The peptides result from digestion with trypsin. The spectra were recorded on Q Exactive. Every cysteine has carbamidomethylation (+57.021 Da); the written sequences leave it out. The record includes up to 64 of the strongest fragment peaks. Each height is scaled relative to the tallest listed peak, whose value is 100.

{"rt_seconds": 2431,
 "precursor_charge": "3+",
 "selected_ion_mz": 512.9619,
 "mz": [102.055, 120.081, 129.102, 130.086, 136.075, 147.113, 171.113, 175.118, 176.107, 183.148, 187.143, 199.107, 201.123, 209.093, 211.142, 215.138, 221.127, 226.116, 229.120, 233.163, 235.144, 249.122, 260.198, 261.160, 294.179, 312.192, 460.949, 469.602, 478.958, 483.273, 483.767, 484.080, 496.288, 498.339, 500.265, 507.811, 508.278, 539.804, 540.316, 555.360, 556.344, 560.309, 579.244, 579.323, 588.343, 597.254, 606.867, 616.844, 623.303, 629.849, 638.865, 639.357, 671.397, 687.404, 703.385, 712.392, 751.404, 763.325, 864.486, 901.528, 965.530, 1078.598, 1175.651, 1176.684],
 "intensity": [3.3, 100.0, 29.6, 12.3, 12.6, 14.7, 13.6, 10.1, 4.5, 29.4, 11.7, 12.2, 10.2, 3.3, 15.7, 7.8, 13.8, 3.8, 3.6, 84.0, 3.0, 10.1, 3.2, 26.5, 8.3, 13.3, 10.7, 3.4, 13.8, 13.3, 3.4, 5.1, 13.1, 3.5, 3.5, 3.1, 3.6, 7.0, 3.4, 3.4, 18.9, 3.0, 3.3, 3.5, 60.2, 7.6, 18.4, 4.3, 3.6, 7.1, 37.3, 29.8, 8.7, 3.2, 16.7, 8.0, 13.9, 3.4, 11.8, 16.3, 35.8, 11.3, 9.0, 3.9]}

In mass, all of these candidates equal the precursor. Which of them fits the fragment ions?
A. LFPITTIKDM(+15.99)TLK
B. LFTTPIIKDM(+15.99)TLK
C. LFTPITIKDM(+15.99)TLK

Choice C (LFTPITIKDM(+15.99)TLK).

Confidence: high
Peak annotations: 120.08 -> Imm-F, 129.10 -> y1-H2O, 130.09 -> y1-NH3, 147.11 -> y1, 171.11 -> int. TP-CO, 183.15 -> int. PI-CO, 187.14 -> int. IT-CO, 199.11 -> int. TP, 211.14 -> int. PI, 215.14 -> int. IT, 221.13 -> int. FT-CO, 233.16 -> a2, 249.12 -> int. FT, 260.20 -> y2, 261.16 -> b2, 294.18 -> int. TPI-H2O, 312.19 -> int. TPI, 483.27 -> y8++, 507.81 -> y9-CH4SO++, 508.28 -> y4, 539.80 -> y9++, 579.32 -> y10-H2O++, 588.34 -> y10++, 606.87 -> y11-CH4SO++, 623.30 -> y5, 629.85 -> y11-H2O++, 638.87 -> y11++, 639.36 -> b11++, 687.40 -> y6-CH4SO, 703.39 -> y12-H2O++, 712.39 -> y12++, 751.40 -> y6, 864.49 -> y7, 965.53 -> y8, 1078.60 -> y9, 1175.65 -> y10